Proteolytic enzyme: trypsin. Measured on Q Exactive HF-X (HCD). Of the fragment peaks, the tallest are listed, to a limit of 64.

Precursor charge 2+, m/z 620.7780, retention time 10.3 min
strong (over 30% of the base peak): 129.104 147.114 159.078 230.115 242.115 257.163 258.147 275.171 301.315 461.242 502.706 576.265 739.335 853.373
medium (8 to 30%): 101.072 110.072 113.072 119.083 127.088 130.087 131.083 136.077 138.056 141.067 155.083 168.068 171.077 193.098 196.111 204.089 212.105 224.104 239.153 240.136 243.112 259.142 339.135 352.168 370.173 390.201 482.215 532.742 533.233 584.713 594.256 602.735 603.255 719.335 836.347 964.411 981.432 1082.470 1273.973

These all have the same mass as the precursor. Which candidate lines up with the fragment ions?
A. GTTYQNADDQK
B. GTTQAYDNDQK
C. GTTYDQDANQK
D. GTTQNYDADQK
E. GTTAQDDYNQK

Option D. Matched b and y ion counts: 7 for A, 7 for B, 6 for C, 11 for D and 5 for E.

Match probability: 0.99
Explained peaks:
  853.373 y7
  275.171 y2
  739.335 y6
  230.115 internal TQ
  242.115 b3-18
  461.242 y4
  129.104 y1-18
  159.078 b2
  258.147 y2-17
  257.163 y2-18
  147.114 y1
  576.265 y5
  131.083 a2
  532.742 y9-18(2+)
  964.411 y8-17
  212.105 internal TQ-18
  390.201 y3
  130.087 y1-17
  836.347 y7-17
  533.233 y9-17(2+)
  101.072 immonium Q
  981.432 y8
  136.077 immonium Y
  482.215 y8-18(2+)
  1082.470 y9
  141.067 b2-18
  370.173 y6(2+)
  243.112 internal QN